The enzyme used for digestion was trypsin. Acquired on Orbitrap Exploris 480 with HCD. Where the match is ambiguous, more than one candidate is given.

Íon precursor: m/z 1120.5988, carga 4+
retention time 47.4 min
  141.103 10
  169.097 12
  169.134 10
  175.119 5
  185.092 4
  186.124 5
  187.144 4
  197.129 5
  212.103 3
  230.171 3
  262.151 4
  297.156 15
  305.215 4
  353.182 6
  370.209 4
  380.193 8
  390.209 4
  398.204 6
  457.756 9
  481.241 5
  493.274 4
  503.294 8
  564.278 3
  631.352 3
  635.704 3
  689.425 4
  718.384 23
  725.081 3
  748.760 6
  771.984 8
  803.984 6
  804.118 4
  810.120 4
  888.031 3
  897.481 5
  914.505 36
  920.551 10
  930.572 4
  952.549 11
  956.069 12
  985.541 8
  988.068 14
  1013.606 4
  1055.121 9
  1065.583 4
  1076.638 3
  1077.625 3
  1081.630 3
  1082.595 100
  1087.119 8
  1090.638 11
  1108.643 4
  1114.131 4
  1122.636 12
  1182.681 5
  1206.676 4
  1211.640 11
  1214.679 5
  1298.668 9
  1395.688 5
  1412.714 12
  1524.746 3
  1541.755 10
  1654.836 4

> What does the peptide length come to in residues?
Number of residues: 36.

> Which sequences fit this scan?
{"[TMTpro]-RVEIQM[Oxidation]PK[TMTpro]PAEAPTAPSPAQTLENSEPAPVSQLQSR": 0.99}

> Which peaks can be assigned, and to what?
141.103 internal PA-28; 169.097 internal PA; 169.134 internal PV-28; 175.119 y1; 185.092 internal PS; 197.129 internal PV; 262.151 y2; 297.156 internal PAQ; 305.215 intact tag; 353.182 internal APSP; 370.209 internal QLQ; 390.209 y3; 398.204 internal PAQT; 457.756 y8^2+; 481.241 internal PSPAQ; 493.274 y9^2+; 503.294 y4; 631.352 y5; 689.425 b3; 718.384 y6; 725.081 b14^3+; 748.760 b15^3+; 803.984 b8^2+; 810.120 b17^3+; 888.031 b10^2+; 897.481 y8-17; 914.505 y8; 930.572 b5; 952.549 b11^2+; 985.541 y9; 988.068 b12^2+; 1013.606 b6-64; 1082.595 y10; 1087.119 b14^2+; 1114.131 b15-17^2+; 1122.636 b15^2+; 1211.640 y11; 1214.679 b17^2+; 1298.668 y12; 1395.688 y13-17; 1412.714 y13; 1541.755 y14; 1654.836 y15

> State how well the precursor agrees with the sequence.
A theoretical m/z of 1120.6004 puts the error at -1.4 ppm.

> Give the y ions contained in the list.
y1, y2, y3, y4, y5, y6, y8, y9, y10, y11, y12, y13, y14 and y15.

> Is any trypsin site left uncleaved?
1 altogether: after R1.

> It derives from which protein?
Septin-9 (SEPTIN9, Q9UHD8), residues 187 to 222.